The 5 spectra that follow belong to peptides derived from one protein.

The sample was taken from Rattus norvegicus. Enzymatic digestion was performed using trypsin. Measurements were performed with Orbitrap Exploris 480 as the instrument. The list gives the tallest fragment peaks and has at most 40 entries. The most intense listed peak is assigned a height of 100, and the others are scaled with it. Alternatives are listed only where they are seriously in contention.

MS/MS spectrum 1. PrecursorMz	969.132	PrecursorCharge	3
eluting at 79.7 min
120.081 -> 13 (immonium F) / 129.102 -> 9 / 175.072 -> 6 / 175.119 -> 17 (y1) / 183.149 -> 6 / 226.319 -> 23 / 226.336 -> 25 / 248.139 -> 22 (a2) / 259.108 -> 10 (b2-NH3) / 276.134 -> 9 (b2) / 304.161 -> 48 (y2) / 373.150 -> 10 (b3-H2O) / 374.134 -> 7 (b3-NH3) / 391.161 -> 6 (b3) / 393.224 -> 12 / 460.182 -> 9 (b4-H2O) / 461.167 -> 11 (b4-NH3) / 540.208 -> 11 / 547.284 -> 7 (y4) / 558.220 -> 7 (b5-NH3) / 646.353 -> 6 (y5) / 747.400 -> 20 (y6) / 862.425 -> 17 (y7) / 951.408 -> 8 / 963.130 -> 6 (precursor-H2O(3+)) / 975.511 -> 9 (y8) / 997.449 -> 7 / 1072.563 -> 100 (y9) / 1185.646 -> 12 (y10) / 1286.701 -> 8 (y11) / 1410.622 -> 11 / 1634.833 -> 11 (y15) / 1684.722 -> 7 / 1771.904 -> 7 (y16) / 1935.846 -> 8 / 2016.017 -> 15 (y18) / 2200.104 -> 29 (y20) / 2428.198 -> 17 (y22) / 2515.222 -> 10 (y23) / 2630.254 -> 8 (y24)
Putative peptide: QFDSPMPSPFHGGSFTLPLDTVKDER
Match confidence: 99%

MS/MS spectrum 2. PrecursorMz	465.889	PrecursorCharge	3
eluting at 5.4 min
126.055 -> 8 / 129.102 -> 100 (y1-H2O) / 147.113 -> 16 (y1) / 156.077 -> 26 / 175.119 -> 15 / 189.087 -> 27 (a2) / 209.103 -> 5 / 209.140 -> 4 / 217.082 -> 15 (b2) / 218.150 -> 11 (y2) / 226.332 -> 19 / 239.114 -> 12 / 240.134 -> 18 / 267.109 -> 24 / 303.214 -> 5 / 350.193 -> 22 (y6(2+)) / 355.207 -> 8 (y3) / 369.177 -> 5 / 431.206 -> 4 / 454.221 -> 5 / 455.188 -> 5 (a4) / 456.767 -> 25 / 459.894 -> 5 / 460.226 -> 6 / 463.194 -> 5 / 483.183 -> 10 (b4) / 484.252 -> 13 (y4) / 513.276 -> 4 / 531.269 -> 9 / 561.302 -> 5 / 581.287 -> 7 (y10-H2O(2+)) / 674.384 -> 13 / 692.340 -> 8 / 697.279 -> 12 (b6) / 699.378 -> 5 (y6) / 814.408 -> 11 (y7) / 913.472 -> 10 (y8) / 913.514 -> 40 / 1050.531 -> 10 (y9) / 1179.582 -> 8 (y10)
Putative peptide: SEEHVDSKEHAK
Match confidence: 99%

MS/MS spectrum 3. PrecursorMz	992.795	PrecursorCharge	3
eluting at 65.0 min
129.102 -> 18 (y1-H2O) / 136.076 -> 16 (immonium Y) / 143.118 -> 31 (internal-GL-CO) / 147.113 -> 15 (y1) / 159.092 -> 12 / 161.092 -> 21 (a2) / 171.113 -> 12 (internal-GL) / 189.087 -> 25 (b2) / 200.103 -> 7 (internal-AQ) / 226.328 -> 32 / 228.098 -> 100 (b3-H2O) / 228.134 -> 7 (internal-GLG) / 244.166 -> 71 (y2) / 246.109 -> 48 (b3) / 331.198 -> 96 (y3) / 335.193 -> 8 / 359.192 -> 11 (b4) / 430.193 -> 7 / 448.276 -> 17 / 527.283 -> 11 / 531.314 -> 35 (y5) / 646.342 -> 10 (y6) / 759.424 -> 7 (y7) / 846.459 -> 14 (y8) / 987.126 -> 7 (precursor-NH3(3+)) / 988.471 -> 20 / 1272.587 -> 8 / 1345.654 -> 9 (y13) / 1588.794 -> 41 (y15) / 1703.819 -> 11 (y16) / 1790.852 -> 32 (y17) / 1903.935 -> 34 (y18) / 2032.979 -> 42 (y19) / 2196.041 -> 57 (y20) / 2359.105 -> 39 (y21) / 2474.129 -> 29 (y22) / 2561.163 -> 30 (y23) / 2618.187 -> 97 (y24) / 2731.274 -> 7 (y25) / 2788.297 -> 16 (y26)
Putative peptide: STGLGSDYYELSDSRGNAQESLDTVSPK
Match confidence: 99%

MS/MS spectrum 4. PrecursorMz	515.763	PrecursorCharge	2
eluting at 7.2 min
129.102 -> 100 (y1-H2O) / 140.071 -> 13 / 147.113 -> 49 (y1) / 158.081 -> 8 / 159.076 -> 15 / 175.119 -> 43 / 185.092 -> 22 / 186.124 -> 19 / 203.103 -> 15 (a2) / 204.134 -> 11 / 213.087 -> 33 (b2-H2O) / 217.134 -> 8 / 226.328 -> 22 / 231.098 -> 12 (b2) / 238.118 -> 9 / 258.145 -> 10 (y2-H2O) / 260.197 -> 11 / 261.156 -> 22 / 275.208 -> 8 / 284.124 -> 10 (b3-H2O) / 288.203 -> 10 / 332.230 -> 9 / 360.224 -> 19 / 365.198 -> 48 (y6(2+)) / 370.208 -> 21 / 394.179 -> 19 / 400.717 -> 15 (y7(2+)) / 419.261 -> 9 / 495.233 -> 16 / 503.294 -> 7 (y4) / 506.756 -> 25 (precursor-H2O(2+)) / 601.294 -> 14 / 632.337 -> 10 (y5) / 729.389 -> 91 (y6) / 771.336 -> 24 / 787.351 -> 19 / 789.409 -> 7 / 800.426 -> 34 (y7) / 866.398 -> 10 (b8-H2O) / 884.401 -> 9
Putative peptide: ETAPERAEK
Match confidence: 99%

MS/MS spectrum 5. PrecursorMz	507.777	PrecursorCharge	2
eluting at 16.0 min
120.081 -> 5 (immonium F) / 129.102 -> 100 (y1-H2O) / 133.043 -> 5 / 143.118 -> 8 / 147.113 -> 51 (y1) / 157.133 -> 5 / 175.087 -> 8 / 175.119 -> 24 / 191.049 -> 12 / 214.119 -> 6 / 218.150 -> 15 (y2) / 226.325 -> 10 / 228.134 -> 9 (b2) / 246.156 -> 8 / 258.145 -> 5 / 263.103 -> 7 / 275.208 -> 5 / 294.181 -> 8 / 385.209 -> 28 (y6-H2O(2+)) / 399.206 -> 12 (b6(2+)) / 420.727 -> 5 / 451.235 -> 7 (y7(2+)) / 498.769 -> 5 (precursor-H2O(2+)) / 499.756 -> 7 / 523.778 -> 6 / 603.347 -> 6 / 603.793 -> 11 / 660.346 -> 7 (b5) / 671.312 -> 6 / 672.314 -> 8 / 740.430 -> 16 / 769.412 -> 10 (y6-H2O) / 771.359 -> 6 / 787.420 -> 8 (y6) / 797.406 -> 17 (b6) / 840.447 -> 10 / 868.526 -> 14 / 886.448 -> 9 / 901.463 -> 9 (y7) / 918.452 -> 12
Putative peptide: LNFREHAK
Match confidence: 99%

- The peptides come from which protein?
  Microtubule-associated protein 2 (Map2, P15146).